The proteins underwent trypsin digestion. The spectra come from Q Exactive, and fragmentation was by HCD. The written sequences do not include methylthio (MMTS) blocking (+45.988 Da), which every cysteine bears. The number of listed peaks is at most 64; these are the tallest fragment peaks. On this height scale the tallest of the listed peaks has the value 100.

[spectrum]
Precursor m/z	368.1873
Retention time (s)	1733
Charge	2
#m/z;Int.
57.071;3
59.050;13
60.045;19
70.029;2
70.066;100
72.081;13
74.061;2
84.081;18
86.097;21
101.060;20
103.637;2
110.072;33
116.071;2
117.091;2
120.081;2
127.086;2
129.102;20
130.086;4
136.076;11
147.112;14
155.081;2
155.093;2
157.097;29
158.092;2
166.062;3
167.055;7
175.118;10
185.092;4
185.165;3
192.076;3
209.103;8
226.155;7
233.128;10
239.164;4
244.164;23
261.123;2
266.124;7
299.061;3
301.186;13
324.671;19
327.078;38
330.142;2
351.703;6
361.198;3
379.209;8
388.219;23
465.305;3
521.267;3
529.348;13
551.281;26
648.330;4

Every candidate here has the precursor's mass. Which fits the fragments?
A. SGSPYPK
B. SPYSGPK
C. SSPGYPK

SPYSGPK, listed as B. Matching b and y ions: 4 for A, 8 for B and 4 for C.

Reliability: 0.99
Assignments: [(60.045, "a(1)+"), (70.066, "Imm-P"), (84.081, "Imm-K-NH3"), (127.086, "internal GP-CO"), (129.102, "y(1)-H2O+"), (130.086, "y(1)-NH3+"), (136.076, "Imm-Y"), (147.112, "y(1)+"), (155.081, "internal GP"), (157.097, "a(2)+"), (185.092, "b(2)+"), (226.155, "y(2)-H2O+"), (233.128, "internal PY-CO"), (244.164, "y(2)+"), (261.123, "internal PY"), (301.186, "y(3)+"), (324.671, "y(6)++"), (330.142, "b(3)-H2O+"), (388.219, "y(4)+"), (551.281, "y(5)+"), (648.330, "y(6)+")]